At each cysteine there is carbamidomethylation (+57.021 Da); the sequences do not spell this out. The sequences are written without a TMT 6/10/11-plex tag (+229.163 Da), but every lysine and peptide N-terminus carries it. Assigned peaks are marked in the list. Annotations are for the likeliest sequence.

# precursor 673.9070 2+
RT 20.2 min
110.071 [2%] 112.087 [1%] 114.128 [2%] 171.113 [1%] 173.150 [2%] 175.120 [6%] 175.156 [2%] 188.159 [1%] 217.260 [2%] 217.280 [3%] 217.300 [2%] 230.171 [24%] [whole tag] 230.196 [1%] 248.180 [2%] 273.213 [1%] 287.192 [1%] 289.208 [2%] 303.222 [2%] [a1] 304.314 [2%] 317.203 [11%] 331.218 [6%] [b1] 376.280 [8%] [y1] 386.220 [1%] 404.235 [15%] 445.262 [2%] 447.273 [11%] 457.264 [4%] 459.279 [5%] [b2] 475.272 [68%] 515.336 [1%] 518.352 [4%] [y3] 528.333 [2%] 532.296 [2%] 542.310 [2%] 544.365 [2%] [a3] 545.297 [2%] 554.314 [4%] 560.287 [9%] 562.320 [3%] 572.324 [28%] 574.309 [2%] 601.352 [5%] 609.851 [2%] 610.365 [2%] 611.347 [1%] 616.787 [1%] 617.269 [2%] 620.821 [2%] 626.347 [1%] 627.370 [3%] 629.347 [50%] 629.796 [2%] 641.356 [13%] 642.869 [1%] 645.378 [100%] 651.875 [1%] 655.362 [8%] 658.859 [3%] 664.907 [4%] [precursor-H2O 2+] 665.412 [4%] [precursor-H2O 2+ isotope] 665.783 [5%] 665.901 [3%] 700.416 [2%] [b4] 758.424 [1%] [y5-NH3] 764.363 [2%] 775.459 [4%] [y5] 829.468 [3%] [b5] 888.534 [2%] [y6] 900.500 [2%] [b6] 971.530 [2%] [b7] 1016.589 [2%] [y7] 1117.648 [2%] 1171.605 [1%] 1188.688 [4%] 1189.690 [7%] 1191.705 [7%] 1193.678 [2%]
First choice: TQIQEAAK - 90%
Chemical formula: C53[13C]8H105N13[15N]2O18
Mass error: +1.7 ppm
Share of listed intensity explained: 15%
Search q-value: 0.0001
Organism: Rattus norvegicus
Neutral mass: 1345.799 Da
Order not fixed by the main ion series: none

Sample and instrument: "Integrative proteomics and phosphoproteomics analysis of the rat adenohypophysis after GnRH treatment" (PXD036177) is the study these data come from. Sample organism: Rattus norvegicus. Recorded for this sample: material: adenohypophysis; multiplexed conditions: negative control and GnRH (gonadorelin) treated. Cleaved with trypsin. Instrument: Q Exactive HF; fragmentation: HCD.